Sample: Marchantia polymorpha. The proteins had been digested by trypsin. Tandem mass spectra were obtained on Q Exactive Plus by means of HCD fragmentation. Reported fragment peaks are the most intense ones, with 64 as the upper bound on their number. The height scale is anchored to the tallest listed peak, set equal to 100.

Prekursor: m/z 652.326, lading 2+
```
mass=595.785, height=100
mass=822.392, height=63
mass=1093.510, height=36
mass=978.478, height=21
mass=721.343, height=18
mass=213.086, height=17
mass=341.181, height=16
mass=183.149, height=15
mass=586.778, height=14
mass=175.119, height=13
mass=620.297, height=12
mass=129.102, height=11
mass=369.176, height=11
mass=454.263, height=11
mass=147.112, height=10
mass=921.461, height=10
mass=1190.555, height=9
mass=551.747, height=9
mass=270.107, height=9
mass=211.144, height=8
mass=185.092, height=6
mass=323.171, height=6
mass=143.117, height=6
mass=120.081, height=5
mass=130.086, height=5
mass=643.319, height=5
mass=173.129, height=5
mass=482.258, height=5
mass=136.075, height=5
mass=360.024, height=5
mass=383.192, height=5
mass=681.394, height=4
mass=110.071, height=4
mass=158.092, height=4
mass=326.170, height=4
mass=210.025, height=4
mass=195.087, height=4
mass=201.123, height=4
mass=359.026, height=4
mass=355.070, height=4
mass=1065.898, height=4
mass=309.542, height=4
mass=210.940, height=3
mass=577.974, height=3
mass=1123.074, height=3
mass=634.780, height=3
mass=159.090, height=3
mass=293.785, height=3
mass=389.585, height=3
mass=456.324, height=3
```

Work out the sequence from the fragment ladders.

Neutral mass 1302.637 Da (precursor m/z 652.326, 2+).

y ions in order from the C-terminus, measured from water plus a proton (19.018):
y1 175.119: +156.101 = R
y? 620.297: +445.178 = an open gap
y? 721.343: +101.046 = T
y? 822.392: +101.049 = T
y? 921.461: +99.069 = V
y? 978.478: +57.017 = G
y? 1093.510: +115.032 = tentatively D
y? 1190.555: +97.045 = P
Between the last y ion and the whole peptide (MH+): 113.09 = L/I

From the N-terminus, the b series, with one proton (1.007) as its origin:
b2 211.144: +210.137 = a gap, perhaps L/I + P
b3 326.170: +115.026 = tentatively D
b4 383.192: +57.022 = G
b5 482.258: +99.066 = V

The steps fix LP<115.026>GVTT<445.178>R, where a mass stands for residues that they leave open. Each L may be isoleucine.

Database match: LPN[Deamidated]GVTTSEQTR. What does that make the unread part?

Gap 115.026 -> N[Deamidated] (115.027)
Gap 445.178 -> SEQT (445.181)
Calculated mass 1302.642 Da; observed 1302.637 Da.

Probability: 99%
Identified fragments: 595.785 [y11++]; 822.392 [y7]; 1093.510 [y10]; 978.478 [y9]; 721.343 [y6]; 213.086 [internal-PN[Deamidated]]; 183.149 [a2]; 586.778 [y11-H2O++]; 175.119 [y1]; 620.297 [y5]; 369.176 [internal-PN[Deamidated]GV]; 454.263 [a5]; 921.461 [y8]; 1190.555 [y11]; 270.107 [internal-PN[Deamidated]G]; 211.144 [b2]; 185.092 [internal-PN[Deamidated]-CO]; 643.319 [precursor-H2O++]; 173.129 [internal-VT-CO]; 482.258 [b5]; 383.192 [b4]; 158.092 [y1-NH3]; 326.170 [b3]; 201.123 [internal-VT]